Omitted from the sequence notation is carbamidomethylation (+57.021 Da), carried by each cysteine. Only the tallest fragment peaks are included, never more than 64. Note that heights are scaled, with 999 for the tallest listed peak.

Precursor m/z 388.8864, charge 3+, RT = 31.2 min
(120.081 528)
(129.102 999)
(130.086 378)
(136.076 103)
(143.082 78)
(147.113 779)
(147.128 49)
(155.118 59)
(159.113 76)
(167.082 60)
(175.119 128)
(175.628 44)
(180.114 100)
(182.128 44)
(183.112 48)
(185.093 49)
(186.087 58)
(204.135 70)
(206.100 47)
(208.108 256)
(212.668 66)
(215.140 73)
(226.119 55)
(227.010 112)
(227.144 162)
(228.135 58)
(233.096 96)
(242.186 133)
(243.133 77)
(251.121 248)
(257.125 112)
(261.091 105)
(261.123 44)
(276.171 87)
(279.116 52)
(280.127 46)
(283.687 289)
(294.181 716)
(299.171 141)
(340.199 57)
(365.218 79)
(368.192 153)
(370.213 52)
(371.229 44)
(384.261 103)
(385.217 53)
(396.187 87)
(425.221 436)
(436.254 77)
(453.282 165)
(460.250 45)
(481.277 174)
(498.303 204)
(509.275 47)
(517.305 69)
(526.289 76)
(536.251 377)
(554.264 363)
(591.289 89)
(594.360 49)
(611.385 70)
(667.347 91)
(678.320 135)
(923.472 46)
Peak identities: 120.081 (Imm-F), 129.102 (y1-H2O), 130.086 (y1-NH3), 143.082 (int(AA)), 147.113 (y1), 186.087 (int(AN)), 215.140 (int(LE-CO)), 228.135 (int(NL)), 233.096 (int(EM-CO)), 242.186 (b2), 243.133 (int(LE)), 251.121 (int(MF-CO)), 257.125 (int(AAN)), 261.091 (int(EM)), 276.171 (y2-H2O), 279.116 (int(MF)), 294.181 (y2), 299.171 (int(ANL)), 384.261 (b4), 385.217 (int(KAAN)), 425.221 (y3), 481.277 (b5-NH3), 498.303 (b5), 526.289 (y9²⁺), 536.251 (y4-H2O), 554.264 (y4), 594.360 (b6-NH3), 611.385 (b6), 667.347 (y5), 923.472 (y8)
Candidate peptides:
1) LKAANLEMFK - 0.99
Mods: none | Chemical formula: C53H89N13O14S | Theoretical neutral mass: 1163.6373 Da | Precursor error: +0.1 ppm | Explained intensity: 69% | Bond coverage: 8 of 9 | Source protein: Transcriptional repressor p66-beta (GATAD2B, Q8WXI9) | Location: 146-155 | Species: Homo sapiens

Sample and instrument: The sample derives from Homo sapiens. The sample was digested using trypsin. Instrument: Orbitrap Exploris 480; fragmentation: HCD.